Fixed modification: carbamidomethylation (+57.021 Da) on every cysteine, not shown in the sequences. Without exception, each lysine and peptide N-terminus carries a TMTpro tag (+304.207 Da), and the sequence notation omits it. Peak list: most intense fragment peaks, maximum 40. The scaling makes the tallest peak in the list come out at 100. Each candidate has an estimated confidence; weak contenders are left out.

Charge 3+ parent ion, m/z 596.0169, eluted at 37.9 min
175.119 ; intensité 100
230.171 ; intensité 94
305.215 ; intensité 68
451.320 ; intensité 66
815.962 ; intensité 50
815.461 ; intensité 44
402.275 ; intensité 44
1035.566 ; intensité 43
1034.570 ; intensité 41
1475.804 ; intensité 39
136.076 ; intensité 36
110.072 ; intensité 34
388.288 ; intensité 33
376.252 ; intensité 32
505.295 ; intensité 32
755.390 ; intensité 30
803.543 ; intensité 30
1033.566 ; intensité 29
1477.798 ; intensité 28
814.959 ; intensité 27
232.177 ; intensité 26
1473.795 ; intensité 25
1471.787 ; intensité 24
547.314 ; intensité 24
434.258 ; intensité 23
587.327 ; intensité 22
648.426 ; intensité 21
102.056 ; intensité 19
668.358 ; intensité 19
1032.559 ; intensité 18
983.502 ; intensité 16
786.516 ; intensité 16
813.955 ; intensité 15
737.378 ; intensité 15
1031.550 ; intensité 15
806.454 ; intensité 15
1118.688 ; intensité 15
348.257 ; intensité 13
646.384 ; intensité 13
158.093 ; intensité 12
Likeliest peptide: AEYSVEPVKR
Reliability: 99%
Modifications: only the fixed ones | Intensity explained: 39% | Bond coverage: 6 of 9 | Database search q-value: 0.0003 | Precursor neutral mass: 1785.029 Da | Order not shown by the fragments: V5-E6, P7-K9
Peak assignments: 175.119 y1 | 803.543 y4 | 402.275 y4++ | 1118.688 y7 | 376.252 b1 | 505.295 b2 | 668.358 b3 | 755.390 b4 | 983.502 b6 | 158.093 y1-NH3 | 786.516 y4-NH3 | 737.378 b4-H2O | 348.257 a1 | 102.056 immonium E | 136.076 immonium Y | 305.215 tag ion

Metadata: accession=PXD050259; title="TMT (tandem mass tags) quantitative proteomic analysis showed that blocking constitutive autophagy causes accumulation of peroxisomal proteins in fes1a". organism=Arabidopsis thaliana. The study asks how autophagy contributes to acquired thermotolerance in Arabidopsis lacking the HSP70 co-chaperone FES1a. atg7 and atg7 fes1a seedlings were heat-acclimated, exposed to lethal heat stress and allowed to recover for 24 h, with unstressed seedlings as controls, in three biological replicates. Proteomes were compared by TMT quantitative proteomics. Experimental condition: material: seedlings; medium: MS solid medium. Proteolysis: trypsin. Fragmentation by HCD; spectra measured on Q Exactive HF.